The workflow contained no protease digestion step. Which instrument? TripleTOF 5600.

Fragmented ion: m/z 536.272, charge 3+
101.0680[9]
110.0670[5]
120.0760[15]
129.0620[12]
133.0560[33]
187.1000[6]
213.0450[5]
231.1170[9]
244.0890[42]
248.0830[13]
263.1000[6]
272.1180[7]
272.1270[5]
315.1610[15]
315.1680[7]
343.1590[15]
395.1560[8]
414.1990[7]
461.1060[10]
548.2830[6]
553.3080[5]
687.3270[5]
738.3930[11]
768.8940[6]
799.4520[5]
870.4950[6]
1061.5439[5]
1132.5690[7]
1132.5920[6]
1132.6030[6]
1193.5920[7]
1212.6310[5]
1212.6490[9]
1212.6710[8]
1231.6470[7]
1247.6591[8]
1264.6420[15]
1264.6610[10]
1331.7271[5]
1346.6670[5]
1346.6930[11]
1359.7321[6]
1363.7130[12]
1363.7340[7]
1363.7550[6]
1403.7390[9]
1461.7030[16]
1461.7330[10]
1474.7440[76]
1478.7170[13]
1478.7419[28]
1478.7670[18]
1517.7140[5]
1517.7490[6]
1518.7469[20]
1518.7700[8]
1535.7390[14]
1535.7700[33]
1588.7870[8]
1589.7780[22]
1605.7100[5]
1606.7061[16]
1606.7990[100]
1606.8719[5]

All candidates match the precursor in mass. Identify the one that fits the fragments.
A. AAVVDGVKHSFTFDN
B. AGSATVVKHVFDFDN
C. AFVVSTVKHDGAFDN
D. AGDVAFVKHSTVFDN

D
Matched b and y ion counts: 7 for A, 9 for B, 7 for C and 15 for D.

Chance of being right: 99%
Peaks accounted for: 101.0680 is a2, 129.0620 is b2, 133.0560 is y1, 244.0890 is b3, 248.0830 is y2, 263.1000 is internal-FD, 272.1270 is internal-GDV, 315.1680 is a4, 343.1590 is b4, 395.1560 is y3, 414.1990 is b5, 548.2830 is b11-H2O 2+, 1193.5920 is y10, 1212.6310 is b12, 1264.6420 is y11, 1346.6670 is y12-NH3, 1359.7321 is b13, 1363.7130 is y12, 1461.7030 is y13-NH3, 1474.7440 is b14, 1478.7170 is y13, 1517.7490 is y14-H2O, 1518.7469 is y14-NH3, 1518.7700 is y14-H2O isotope, 1535.7390 is y14, 1606.7990 is precursor